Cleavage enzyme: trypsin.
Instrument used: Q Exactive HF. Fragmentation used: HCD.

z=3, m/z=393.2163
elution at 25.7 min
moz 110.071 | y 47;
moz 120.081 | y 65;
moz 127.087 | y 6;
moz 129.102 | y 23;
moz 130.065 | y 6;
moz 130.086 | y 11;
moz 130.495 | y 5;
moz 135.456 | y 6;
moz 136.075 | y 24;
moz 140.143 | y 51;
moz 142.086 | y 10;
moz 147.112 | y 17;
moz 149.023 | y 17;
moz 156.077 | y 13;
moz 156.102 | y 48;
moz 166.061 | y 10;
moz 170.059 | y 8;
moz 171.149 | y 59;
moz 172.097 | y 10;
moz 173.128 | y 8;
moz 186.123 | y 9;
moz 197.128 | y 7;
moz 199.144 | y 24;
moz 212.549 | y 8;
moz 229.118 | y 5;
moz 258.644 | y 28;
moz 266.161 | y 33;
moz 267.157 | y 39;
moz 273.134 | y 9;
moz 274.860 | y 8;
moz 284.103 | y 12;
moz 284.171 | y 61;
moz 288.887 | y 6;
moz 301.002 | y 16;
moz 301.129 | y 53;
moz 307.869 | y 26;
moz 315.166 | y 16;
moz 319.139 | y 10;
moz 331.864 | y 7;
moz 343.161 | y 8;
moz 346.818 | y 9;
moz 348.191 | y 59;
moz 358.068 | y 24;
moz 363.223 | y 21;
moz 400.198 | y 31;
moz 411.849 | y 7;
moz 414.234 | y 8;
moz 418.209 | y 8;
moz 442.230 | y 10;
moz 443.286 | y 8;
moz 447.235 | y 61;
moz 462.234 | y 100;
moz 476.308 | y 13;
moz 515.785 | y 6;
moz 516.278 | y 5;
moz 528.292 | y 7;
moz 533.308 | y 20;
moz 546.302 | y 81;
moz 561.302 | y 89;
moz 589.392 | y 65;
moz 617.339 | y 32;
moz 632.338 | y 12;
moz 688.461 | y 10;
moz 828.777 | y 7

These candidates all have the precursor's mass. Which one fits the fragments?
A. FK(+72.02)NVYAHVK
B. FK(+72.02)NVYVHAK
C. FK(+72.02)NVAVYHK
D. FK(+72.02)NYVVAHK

Answer: C
The matched b and y ions number 7 for A, 7 for B, 10 for C and 6 for D.

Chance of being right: 90%
Fragment matches: {"462.234": "b3+", "561.302": "b4+", "546.302": "y4+", "120.081": "immonium F", "284.171": "y2+", "447.235": "y3+", "348.191": "b2+", "301.129": "internal YH", "110.071": "immonium H", "266.161": "y2-H2O+", "617.339": "y5+", "400.198": "internal VYH", "136.075": "immonium Y", "129.102": "y1-H2O+", "533.308": "a4+", "147.112": "y1+", "315.166": "internal K(+72.02)N", "632.338": "b5+", "130.086": "y1-NH3+", "273.134": "internal YH-CO", "414.234": "internal K(+72.02)NV", "528.292": "y4-H2O+", "515.785": "y8++"}